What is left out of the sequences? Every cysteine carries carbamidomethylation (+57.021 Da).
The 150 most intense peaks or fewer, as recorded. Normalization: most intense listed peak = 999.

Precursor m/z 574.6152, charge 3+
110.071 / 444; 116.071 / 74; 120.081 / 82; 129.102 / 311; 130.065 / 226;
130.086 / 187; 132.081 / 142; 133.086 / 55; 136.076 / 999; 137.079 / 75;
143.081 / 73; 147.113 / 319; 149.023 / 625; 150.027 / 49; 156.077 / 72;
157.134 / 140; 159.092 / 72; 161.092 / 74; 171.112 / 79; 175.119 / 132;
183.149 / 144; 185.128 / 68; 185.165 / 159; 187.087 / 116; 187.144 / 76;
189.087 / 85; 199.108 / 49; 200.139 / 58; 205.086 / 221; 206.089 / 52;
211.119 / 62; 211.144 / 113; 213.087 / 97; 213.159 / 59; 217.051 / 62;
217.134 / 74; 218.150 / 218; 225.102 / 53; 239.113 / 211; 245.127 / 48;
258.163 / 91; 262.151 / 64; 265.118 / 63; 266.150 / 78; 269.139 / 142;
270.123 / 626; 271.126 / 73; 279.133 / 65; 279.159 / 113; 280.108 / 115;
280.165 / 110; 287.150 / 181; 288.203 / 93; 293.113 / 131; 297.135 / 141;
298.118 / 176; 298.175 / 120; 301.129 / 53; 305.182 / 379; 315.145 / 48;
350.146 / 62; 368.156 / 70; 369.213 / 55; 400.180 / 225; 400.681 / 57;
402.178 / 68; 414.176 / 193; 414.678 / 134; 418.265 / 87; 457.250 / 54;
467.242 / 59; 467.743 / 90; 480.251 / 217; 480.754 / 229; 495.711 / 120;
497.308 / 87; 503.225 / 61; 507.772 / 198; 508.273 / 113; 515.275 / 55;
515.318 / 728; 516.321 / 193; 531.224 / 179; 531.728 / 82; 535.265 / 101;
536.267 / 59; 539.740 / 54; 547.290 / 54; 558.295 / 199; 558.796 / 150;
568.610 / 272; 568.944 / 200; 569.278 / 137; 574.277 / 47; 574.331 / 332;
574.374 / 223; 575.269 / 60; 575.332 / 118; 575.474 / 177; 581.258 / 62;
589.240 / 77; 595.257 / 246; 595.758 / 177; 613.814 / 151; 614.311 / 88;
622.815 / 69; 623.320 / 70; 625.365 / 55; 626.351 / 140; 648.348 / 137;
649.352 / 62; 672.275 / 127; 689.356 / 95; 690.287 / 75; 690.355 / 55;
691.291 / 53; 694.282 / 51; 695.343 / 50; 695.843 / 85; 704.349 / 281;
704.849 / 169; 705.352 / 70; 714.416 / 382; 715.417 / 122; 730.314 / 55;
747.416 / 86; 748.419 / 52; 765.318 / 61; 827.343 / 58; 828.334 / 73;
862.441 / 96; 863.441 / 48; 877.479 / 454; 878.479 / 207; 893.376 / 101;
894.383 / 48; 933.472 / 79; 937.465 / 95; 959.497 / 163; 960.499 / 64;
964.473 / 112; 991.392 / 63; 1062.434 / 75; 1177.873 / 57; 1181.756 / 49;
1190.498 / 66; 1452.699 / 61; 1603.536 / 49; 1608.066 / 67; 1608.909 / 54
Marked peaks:
110.071,H immonium
129.102,y1-H2O
130.086,y1-NH3
136.076,Y immonium
137.079,Y immonium+i
147.113,y1
159.092,W immonium
183.149,int PL-CO
200.139,y2-H2O
211.119,int TH-CO
211.144,int PL
218.150,y2
239.113,int TH
258.163,y5^2
265.118,int YE-CO
280.165,int PLS-H2O
287.150,a2
293.113,int YE
297.135,b2-H2O
298.118,b2-NH3
298.175,int PLS
301.129,int HY
305.182,y3
315.145,b2
350.146,int ETH-H2O
368.156,int ETH
369.213,int PLSA
402.178,int THY
414.176,b6-H2O^2
414.678,b6-H2O^2+i
418.265,y4
495.711,b7-H2O^2
497.308,y5-H2O
507.772,y9^2
508.273,y9^2+i
515.318,y5
516.321,y5+i
531.224,b8-H2O^2
531.728,b8-H2O^2+i
558.295,y10^2
558.796,y10^2+i
568.610,prec-H2O^3
568.944,prec-H2O^3+i
569.278,prec-H2O^3+2i
589.240,b4-H2O
595.257,b9-H2O^2
595.758,b9-H2O^2+i
613.814,y11-H2O^2
614.311,y11-H2O^2+i
622.815,y11^2
623.320,y11^2+i
625.365,y6-H2O
626.351,y6-NH3
690.287,b5-H2O
691.291,b5-H2O+i
695.343,y12-H2O^2
695.843,y12-H2O^2+i
704.349,y12^2
704.849,y12^2+i
705.352,y12^2+2i
714.416,y7
715.417,y7+i
827.343,b6-H2O
828.334,b6-NH3
877.479,y8
878.479,y8+i
991.392,b7-NH3
1062.434,b8-NH3
1190.498,b9-NH3
Assignment: QWYETHYAQPLSAK
Certainty: confident
PTMs: none
Calculated mass: 1720.8209 Da
Precursor mass error: +1.7 ppm
Matched intensity: 57%
Protein match: 40S ribosomal protein S8 (A0A0F7SIM7)
Location: 111-124
Taxon: Phaffia rhodozyma
Measured neutral mass: 1720.824 Da

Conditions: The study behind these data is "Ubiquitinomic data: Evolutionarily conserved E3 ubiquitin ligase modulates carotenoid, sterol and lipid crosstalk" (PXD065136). Sampled organism(s): Phaffia rhodozyma. Recorded for this sample: strain: CBS 6938; material: cells; time: 12 h culture; extract: K-ε-GG ubiquitin remnant peptide enrichment. Proteins were digested with trypsin. The spectra come from Q Exactive HF-X, and fragmentation was by HCD.